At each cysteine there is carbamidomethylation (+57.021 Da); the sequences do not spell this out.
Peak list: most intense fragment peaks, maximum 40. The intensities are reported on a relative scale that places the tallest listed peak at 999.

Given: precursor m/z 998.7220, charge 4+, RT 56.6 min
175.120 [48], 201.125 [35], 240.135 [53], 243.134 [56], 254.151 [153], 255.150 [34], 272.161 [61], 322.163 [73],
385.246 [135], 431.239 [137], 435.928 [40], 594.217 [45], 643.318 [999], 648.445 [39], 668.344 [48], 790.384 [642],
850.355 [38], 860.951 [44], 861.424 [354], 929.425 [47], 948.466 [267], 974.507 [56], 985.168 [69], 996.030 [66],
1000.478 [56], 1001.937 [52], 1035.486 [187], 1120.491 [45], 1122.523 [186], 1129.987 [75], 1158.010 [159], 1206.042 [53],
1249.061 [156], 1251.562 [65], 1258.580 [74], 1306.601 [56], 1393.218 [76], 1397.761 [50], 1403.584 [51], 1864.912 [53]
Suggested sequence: (ac)-ILSSGPQNCAACVHEGIYEEGISILESSSAFPDNAAR
P(correct): 90%
Mass error: +5.6 ppm | Matched intensity: 70% | Bond coverage: 10 of 36 | Order not shown by the fragments: I1-G21, I22-L25, P32-D33, N34-A36
Annotated peaks:
175.12  y1
201.13  internal-LS
243.13  internal-LE
322.16  y6 2+
431.24  y4
643.32  y6
790.38  y7
861.42  y8
948.47  y9
1035.49  y10
1120.49  b20-H2O 2+
1122.52  y11
1158.01  b21 2+
1206.04  b22-NH3 2+
1249.06  b23-H2O 2+
1251.56  y12

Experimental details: Material from Homo sapiens was analysed. Peptide fragmentation: HCD.